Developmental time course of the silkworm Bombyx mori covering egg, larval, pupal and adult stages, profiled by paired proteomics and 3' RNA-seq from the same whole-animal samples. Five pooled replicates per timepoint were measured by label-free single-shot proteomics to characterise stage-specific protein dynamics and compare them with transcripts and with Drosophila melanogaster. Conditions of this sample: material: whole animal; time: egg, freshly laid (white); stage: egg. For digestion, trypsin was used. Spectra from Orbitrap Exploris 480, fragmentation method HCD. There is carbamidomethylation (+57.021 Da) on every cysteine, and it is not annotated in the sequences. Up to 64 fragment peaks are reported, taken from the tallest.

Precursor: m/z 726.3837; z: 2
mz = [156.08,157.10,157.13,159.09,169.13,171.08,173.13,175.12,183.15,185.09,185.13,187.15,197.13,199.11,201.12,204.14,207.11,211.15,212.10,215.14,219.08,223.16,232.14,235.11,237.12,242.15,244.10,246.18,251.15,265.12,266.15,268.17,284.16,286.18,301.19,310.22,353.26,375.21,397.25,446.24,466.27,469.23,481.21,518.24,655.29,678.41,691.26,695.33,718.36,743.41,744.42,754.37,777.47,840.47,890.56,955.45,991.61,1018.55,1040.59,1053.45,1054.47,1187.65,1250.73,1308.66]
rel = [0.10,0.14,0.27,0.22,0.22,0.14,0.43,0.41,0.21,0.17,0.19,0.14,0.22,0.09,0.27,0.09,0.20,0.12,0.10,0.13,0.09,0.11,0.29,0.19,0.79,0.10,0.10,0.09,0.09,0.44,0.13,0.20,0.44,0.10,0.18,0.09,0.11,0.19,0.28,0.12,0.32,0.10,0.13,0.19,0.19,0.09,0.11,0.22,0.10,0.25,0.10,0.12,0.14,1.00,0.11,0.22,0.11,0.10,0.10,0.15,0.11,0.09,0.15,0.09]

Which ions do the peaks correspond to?
y3 +PMK at 375.21, y4 +A at 446.24, y7 +PTV at 743.41, y8 +P at 840.47, y10 +SL at 1040.59, y11 +F at 1187.65, b2 +TY at 265.12, b4-H2O at 481.21, a2 at 237.12, internal VAP at 268.17, internal PPTVA at 466.27

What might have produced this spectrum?
TYFSLPPTVAPMK
Match probability: 90%

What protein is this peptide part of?
Glycine--tRNA ligase (GlyRS, Q04451), residues 599 to 611 (not unique: other genes encoding it, 1).